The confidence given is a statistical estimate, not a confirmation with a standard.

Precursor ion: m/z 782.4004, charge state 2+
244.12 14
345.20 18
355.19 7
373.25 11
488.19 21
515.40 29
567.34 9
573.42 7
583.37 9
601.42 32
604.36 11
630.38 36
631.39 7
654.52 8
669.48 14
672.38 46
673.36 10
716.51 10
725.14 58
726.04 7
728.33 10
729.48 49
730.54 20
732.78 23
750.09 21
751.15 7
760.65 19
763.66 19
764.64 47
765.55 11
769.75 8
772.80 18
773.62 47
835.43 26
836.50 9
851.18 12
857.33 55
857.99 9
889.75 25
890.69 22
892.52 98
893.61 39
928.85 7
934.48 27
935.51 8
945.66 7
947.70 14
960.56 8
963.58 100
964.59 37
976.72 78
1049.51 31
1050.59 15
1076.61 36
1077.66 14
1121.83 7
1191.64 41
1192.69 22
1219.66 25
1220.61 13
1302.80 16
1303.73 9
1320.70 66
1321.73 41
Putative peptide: DKEDLAYVDAVTPK
Estimated probability: 0.99
Not ruled out: nothing close
Chemical formula: C69H110N16O25
Mass error: +2.2 ppm
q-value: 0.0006
Source protein: Arginine/lysine/ornithine decarboxylase (SAMN02745229_00756, A0A1M5UVA0)
Precursor neutral mass: 1562.786 Da
Order taken from the database: A10-V11, T12-K14
Peak identities:
  515.40 y5
  630.38 y6
  729.48 y7
  892.52 y8
  963.58 y9
  1076.61 y10
  1191.64 y11
  1320.70 y12
  725.14 y13++
  373.25 b3
  488.19 b4
  601.42 b5
  672.38 b6
  835.43 b7
  934.48 b8
  1049.51 b9
  1219.66 b11
  945.66 y9-H2O
  355.19 b3-H2O
  583.37 b5-H2O
  573.42 a5
  244.12 y2 or b2
  345.20 a3 or y3
  1302.80 y12-H2O or b12-H2O
  773.62 parent-H2O++
  631.39 y6 13C
  673.36 b6 13C
  730.54 y7 13C
  836.50 b7 13C
  893.61 y8 13C
  935.51 b8 13C
  964.59 y9 13C
  1050.59 b9 13C
  1077.66 y10 13C
  1192.69 y11 13C
  1220.61 b11 13C
  1321.73 y12 13C

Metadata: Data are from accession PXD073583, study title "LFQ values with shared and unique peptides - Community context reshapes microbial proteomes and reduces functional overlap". Conditions of this sample: medium: YCFA medium. Digested with trypsin. Ion dissociation was performed by CID. MS2 resolution: low (0.5 m/z tolerance).